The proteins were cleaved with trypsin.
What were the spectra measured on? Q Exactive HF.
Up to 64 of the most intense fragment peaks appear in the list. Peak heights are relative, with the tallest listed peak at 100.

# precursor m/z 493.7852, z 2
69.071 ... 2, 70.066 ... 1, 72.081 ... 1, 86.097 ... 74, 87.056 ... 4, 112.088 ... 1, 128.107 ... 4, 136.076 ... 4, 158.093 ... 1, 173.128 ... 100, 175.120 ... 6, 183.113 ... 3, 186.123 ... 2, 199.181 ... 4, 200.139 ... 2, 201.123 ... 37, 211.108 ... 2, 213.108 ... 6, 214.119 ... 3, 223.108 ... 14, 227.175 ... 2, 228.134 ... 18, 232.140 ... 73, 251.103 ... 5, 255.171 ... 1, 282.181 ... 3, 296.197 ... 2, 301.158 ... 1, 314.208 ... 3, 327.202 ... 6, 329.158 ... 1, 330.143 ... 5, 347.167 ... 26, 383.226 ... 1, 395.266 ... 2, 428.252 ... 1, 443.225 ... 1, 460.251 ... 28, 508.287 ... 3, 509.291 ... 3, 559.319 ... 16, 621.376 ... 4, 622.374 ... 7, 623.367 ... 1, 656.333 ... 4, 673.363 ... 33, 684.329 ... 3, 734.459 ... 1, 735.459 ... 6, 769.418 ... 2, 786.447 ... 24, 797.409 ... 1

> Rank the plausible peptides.
SIINVLN(deam)GR
Estimated confidence: 99%

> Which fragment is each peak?
72.081: immonium V
86.097: immonium L/I
87.056: immonium N
112.088: immonium R-NH3
158.093: y(1)-NH3
173.128: a(2)
175.120: y(1)
183.113: b(2)-H2O
186.123: internal NV-CO
199.181: internal II-CO
200.139: internal IN-CO
201.123: b(2)
214.119: internal NV
227.175: internal II
228.134: internal IN
232.140: y(2)
296.197: b(3)-H2O
314.208: b(3)
327.202: internal INV
329.158: y(3)-H2O
330.143: y(3)-NH3
347.167: y(3)
428.252: b(4)
443.225: y(4)-NH3
460.251: y(4)
559.319: y(5)
656.333: y(6)-NH3
673.363: y(6)
769.418: y(7)-NH3
786.447: y(7)